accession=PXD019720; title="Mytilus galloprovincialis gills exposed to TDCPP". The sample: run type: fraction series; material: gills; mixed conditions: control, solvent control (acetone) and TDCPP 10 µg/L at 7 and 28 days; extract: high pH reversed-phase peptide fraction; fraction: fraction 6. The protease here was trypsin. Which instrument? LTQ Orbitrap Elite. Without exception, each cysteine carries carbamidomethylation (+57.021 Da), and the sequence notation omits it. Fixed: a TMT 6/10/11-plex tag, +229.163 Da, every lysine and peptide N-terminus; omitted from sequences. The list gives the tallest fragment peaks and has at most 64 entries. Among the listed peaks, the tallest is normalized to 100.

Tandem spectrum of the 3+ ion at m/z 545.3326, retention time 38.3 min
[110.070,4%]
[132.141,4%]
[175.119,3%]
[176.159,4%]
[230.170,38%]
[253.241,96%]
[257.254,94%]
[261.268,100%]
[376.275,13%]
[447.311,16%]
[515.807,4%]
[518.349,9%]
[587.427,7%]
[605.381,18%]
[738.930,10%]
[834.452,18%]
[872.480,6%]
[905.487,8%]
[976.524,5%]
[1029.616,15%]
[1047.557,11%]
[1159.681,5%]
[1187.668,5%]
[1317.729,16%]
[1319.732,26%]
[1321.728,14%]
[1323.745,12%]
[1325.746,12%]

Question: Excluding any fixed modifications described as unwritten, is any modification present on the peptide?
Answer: No.

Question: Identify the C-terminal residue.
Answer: Lysine, i.e. K.

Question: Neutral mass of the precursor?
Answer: (m/z − 1.00728) × 3 = 1632.976 Da.

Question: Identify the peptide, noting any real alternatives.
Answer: KAAAGGDSAAK
Assignment confidence: 99%

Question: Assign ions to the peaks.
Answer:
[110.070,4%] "?"
[132.141,4%] "?"
[175.119,3%] "?"
[176.159,4%] "?"
[230.170,38%] "cleaved tag"
[253.241,96%] "?"
[257.254,94%] "?"
[261.268,100%] "?"
[376.275,13%] "y1"
[447.311,16%] "y2"
[515.807,4%] "?"
[518.349,9%] "y3"
[587.427,7%] "b1"
[605.381,18%] "y4"
[738.930,10%] "?"
[834.452,18%] "y7"
[872.480,6%] "?"
[905.487,8%] "y8"
[976.524,5%] "y9"
[1029.616,15%] "b7"
[1047.557,11%] "y10"
[1159.681,5%] "a9"
[1187.668,5%] "b9"
[1317.729,16%] "?"
[1319.732,26%] "?"
[1321.728,14%] "?"
[1323.745,12%] "?"
[1325.746,12%] "?"